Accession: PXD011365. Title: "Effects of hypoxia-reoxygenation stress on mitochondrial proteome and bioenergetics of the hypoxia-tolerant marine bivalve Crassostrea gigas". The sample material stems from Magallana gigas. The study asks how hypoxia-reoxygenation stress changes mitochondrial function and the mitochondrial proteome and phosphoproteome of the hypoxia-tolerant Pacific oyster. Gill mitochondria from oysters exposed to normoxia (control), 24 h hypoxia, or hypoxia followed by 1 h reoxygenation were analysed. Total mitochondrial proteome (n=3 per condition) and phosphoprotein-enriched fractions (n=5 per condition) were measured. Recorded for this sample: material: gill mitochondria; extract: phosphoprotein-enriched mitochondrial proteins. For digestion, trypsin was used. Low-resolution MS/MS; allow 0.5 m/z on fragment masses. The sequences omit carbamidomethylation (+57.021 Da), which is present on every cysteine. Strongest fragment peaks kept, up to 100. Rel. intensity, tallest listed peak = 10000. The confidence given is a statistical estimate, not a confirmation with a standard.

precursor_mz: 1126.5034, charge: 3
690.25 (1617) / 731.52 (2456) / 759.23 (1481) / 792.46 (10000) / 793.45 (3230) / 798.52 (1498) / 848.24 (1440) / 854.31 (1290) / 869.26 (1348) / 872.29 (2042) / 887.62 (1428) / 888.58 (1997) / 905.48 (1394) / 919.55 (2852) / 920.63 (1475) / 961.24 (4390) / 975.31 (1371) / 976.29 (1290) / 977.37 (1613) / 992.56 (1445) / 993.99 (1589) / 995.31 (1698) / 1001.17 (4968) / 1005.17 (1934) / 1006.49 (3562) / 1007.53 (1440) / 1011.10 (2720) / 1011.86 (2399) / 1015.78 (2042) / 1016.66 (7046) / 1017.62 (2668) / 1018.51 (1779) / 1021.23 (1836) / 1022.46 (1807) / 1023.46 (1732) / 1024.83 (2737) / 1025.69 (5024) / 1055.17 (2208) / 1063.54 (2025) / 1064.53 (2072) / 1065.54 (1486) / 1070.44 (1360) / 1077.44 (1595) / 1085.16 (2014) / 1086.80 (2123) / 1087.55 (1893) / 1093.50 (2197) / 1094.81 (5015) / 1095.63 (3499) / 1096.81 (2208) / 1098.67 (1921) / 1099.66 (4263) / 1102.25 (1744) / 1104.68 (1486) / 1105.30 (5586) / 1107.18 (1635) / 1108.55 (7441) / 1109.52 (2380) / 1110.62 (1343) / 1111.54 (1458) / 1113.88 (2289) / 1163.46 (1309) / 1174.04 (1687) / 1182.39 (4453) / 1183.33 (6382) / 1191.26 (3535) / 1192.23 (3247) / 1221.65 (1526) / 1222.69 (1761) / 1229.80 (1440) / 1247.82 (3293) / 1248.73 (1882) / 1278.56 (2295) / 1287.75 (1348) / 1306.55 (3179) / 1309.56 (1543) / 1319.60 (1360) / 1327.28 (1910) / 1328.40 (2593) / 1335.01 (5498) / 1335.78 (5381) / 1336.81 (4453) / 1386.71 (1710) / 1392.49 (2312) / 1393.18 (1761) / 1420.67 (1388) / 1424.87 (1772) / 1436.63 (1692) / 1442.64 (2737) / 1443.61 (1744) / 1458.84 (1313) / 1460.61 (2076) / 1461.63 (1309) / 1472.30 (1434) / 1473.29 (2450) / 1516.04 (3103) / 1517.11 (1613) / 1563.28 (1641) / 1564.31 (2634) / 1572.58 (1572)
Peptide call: not identified
Precursor neutral mass: 3376.488 Da